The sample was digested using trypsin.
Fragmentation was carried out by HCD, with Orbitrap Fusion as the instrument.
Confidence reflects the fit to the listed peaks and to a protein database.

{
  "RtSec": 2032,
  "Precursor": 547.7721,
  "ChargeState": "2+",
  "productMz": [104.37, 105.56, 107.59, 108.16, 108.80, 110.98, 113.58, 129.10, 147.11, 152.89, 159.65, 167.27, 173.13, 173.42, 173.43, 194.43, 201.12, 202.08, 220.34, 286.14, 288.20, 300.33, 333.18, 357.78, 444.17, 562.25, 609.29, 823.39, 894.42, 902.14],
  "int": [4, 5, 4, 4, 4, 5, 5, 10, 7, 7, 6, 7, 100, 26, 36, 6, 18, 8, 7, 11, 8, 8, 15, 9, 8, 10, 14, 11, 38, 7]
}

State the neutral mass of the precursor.
A neutral mass of 1093.530 Da follows from (m/z − 1.00728) × 2.

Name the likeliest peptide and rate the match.
TVADVFEADK, confident

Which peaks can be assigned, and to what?
129.10 is y1-H2O; 147.11 is y1; 173.13 is a2; 201.12 is b2; 286.14 is internal VAD; 333.18 is y3; 609.29 is y5; 823.39 is y7; 894.42 is y8

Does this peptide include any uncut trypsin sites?
No, none.

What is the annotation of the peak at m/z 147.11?
m/z 147.11 is assigned as y1, that is, the last residue (K), charge 1+.